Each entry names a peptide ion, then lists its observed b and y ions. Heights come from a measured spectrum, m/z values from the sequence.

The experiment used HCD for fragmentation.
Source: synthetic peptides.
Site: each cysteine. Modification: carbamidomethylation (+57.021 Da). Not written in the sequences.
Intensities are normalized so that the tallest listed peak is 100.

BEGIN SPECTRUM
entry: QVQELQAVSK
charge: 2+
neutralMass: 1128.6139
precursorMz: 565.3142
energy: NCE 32
#peak_mz  Rel. Int.  ion
147.113  21  y1+
228.134  38  b2+
234.145  100  y2+
333.213  33  y3+
356.193  7  b3+
404.250  60  y4+
451.751  3  y8++
485.235  3  b4+
532.309  53  y5+
598.320  3  b5+
645.393  67  y6+
774.436  83  y7+
902.494  91  y8+
1001.563  10  y9+
END SPECTRUM

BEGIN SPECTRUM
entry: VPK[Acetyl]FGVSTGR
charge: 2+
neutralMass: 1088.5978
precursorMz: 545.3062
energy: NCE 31
#peak_mz  Rel. Int.  ion
197.128  2  b2+
367.234  10  b3+
420.220  4  y4+
447.246  4  y8++
495.772  100  y9++
514.302  2  b4+
519.289  2  y5+
571.324  1  b5+
576.310  17  y6+
723.378  28  y7+
893.484  14  y8+
990.537  4  y9+
END SPECTRUM

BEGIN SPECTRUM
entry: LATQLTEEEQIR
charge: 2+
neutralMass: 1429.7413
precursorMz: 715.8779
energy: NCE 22
#peak_mz  Rel. Int.  ion
175.119  14  y1+
185.128  12  b2+
286.176  7  b3+
288.203  9  y2+
414.235  21  b4+
416.262  10  y3+
527.319  32  b5+
545.304  15  y4+
573.293  15  y9++
623.817  79  y10++
628.366  11  b6+
659.336  7  y11++
674.347  23  y5+
757.409  7  b7+
803.389  35  y6+
886.452  9  b8+
904.437  100  y7+
1015.494  4  b9+
1017.521  52  y8+
1143.553  7  b10+
1145.580  13  y9+
1246.627  10  y10+
1256.637  9  b11+
1317.664  2  y11+
END SPECTRUM

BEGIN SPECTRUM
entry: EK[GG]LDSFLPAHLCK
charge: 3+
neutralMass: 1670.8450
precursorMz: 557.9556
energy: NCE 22
#peak_mz  Rel. Int.  ion
147.113  2  y1+
307.143  1  y2+
363.192  25  y6++
372.188  2  b2+
417.703  1  b6++
419.734  3  y7++
420.228  2  y3+
474.245  2  b7++
536.784  3  y9++
558.290  100  b9++
594.298  3  y10++
626.820  1  b10++
628.324  2  y5+
650.840  7  y11++
725.376  38  y6+
834.399  13  b6+
947.483  6  b7+
END SPECTRUM

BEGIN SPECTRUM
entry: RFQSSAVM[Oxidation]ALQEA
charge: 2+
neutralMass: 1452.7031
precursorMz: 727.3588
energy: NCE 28
#peak_mz  Rel. Int.  ion
219.098  9  y2+
304.177  4  b2+
347.156  31  y3+
388.706  10  b7++
432.235  10  b3+
462.224  100  b8++
497.742  88  b9++
519.267  4  b4+
531.277  3  y5+
554.284  23  b10++
606.299  6  b5+
618.314  7  b11++
677.337  14  b6+
678.313  6  y6+
682.835  38  b12++
776.405  43  b7+
923.440  37  b8+
994.477  72  b9+
1107.562  79  b10+
1235.620  28  b11+
END SPECTRUM

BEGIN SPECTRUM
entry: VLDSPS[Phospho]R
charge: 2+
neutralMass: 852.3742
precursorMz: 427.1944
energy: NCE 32
#peak_mz  Rel. Int.  ion
175.119  100  y1+
213.160  43  b2+
328.187  11  b3+
526.202  23  y4+
641.229  30  y5+
754.313  9  y6+
END SPECTRUM

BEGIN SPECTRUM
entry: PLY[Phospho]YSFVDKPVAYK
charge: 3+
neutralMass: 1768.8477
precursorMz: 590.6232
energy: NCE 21
#peak_mz  Rel. Int.  ion
147.113  31  y1+
211.144  9  b2+
310.176  10  y2+
353.218  60  y6++
410.732  11  y7++
460.266  10  y8++
577.334  61  y5+
704.269  10  b5+
730.847  22  b12++
780.363  100  y12++
812.378  45  b13++
820.456  44  y7+
836.905  58  y13++
851.338  30  b6+
950.406  24  b7+
1065.433  34  b8+
END SPECTRUM

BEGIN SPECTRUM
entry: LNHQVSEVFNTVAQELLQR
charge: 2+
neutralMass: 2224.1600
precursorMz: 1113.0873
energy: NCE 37
#peak_mz  Rel. Int.  ion
175.119  29  y1+
228.134  7  b2+
303.178  9  y2+
365.193  100  b3+
416.262  11  y3+
493.252  52  b4+
529.346  24  y4+
592.320  23  b5+
658.388  10  y5+
679.352  4  b6+
786.447  12  y6+
808.395  9  b7+
857.484  25  y7+
907.463  10  b8+
956.552  14  y8+
1057.600  18  y9+
1171.643  24  y10+
1318.711  45  y11+
1417.780  28  y12+
1546.822  15  y13+
1633.854  55  y14+
1732.923  27  y15+
1860.981  12  y16+
END SPECTRUM